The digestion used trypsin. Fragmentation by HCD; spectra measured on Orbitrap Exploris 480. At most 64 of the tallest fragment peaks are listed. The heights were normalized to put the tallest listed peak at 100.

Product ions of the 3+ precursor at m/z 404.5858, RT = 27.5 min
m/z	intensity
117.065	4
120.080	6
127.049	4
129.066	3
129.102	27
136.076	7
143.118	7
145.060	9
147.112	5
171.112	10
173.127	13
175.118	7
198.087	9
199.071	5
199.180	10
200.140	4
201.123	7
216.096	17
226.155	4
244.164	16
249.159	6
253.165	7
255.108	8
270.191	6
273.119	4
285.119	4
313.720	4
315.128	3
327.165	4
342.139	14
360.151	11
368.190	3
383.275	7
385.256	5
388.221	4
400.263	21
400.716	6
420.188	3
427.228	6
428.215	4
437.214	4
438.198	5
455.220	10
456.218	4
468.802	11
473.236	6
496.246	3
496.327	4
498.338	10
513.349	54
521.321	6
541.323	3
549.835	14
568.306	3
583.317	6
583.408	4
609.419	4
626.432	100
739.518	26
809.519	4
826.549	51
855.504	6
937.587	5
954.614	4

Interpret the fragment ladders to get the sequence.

The uncharged mass of the precursor at m/z 404.5858 (3+) is 1210.736 Da.

y series | from C-terminus | start H2O + H+ (19.018):
y1 147.112: +128.094 = K
y2 244.164: +97.052 = P
y3 400.263: +156.099 = R
y4 513.349: +113.086 = L/I
y5 626.432: +113.083 = L/I
y6 739.518: +113.086 = L/I
y7 826.549: +87.031 = S
y8 954.614: +128.065 = Q
Subtract the last y ion from the whole peptide (MH+): 257.13 = perhaps A + W, or E + K, or R + T (order unknown)

b series, reading in from the N-terminus, initial value a proton (1.007):
b2 171.112: +170.105 = perhaps A + V, or G + L/I (order unknown)
b? 473.236: +302.124 = a gap, left open

Across the two ladders, b 171.112 to the complement of y 954.614: 87.02 = S

Result: {170.105}SQSLLLRPK, incomplete where a mass is shown. L stands for leucine or isoleucine, which have the same mass.

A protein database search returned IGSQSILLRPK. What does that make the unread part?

IG accounts for the 170.105 gap (calc. 170.106).
Its calculated mass is 1210.740 Da, and the precursor gives 1210.736.

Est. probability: 0.99
Ions assigned: y5 (626.432) | y4 (513.349) | y7 (826.549) | y1-H2O (129.102) | y6 (739.518) | y3 (400.263) | SQ internal (216.096) | y2 (244.164) | y10²⁺ (549.835) | SI-CO internal (173.127) | y8-H2O²⁺ (468.802) | GSQS internal (360.151) | b2 (171.112) | b5-H2O (455.220) | GS internal (145.060) | SQ-H2O internal (198.087) | GSQ-H2O internal (255.108) | a2 (143.118) | LLR internal (383.275) | SI internal (201.123) | b5 (473.236) | y9²⁺ (521.321) | LR internal (270.191) | y1 (147.112) | y8-NH3 (937.587) | y2-H2O (226.155) | GS-CO internal (117.065) | GSQ internal (273.119) | y5²⁺ (313.720) | y4-NH3 (496.327) | GS-H2O internal (127.049) | y7-NH3 (809.519) | y8 (954.614) | y10-NH3²⁺ (541.323) | b6-H2O (568.306) | b4-H2O (368.190)